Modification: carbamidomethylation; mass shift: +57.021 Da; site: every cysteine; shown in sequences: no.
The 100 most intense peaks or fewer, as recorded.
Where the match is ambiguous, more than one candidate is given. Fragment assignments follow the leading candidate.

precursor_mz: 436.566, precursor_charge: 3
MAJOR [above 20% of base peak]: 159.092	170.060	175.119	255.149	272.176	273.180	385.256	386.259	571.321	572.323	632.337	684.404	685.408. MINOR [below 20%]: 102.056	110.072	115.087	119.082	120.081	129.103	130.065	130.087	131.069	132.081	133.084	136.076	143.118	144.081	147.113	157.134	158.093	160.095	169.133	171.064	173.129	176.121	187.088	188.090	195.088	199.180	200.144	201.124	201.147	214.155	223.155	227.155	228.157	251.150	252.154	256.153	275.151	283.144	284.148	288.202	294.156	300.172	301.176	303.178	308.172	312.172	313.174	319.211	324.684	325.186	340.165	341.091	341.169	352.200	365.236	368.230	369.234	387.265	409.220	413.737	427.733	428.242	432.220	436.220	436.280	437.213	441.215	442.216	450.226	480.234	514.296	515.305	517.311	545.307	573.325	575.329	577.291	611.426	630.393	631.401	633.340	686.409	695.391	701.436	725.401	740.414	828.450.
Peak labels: y1 +R at 175.119 | y2 +Q at 303.178 | y3 +E at 432.220 | y4 +L at 545.307 | y5 +S at 632.337 | y7 +PV at 828.450 | b3 +VGH at 294.156 | b4 +W at 480.234 | b5 +P at 577.291 | y1-NH3 at 158.093 | a2 at 129.103 | Imm-E at 102.056 | Imm-H at 110.072 | Imm-W at 159.092 | Imm-W 13C at 160.095 | y1 13C at 176.121 | y5 13C at 633.340
First choice: VGHWPVSLEQR (95%)
PTMs: none
Chemical formula: C59H90N18O16
Calculated mass: 1306.6782 Da
Intensity explained: 18%
Bonds covered: 8 of 10
Protein match: NEDD4 binding protein 2 (N4BP2, A0A8V0YUT0)
Observed mass: 1306.676 Da
Residues the ladder does not order: V1-H3

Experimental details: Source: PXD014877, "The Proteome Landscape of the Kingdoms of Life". Sample conditions: organism: Gallus gallus; fraction: high-pH fraction 7. Digested with trypsin. These are HCD spectra acquired on Q Exactive.